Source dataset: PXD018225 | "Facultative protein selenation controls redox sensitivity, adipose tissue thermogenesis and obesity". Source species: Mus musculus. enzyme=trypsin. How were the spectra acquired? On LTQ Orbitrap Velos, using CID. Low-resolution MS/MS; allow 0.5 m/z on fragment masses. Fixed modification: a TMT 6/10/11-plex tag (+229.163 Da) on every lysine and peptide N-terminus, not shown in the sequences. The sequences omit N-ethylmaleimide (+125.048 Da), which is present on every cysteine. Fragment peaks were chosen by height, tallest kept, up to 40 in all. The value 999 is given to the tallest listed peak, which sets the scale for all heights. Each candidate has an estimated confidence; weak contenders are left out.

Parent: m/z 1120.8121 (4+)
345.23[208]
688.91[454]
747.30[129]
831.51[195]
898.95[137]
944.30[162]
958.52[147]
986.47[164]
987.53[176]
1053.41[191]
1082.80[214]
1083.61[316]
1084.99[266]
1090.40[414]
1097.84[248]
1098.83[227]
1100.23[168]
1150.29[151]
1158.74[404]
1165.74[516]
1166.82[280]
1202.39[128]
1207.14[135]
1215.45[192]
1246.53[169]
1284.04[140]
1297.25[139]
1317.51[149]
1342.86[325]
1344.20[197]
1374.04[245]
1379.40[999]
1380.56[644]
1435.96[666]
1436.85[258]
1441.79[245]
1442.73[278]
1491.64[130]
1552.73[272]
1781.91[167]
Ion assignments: 345.23 [b1]; 688.91 [y10(2+)]; 831.51 [y13(2+)]; 898.95 [b13(2+)]; 958.52 [a7]; 986.47 [b7]; 1082.80 [y17(2+)]; 1083.61 [b8]; 1090.40 [y26(3+)]; 1158.74 [b18(2+)]; 1165.74 [y28(3+)]; 1215.45 [b19(2+)]; 1246.53 [y9-NH3 or y30(3+)]; 1297.25 [b20(2+)]; 1317.51 [y32(3+)]; 1342.86 [y22(2+)]; 1379.40 [y34(3+)]; 1435.96 [b34(3+)]; 1491.64 [y11]; 1552.73 [b25(2+)]; 1781.91 [b29(2+)]
Rank 1: N(deam)GEVLGWPENQWRPPLPDNYPEGIDLETDEAKADR
Chance of being right: 90%
Mods: deamidation on N1 | Elemental formula: C193[13C]8H301N49[15N]2O65 | Calculated mass: 4479.2025 Da | Share of listed intensity explained: 60% | Bond coverage: 14 of 34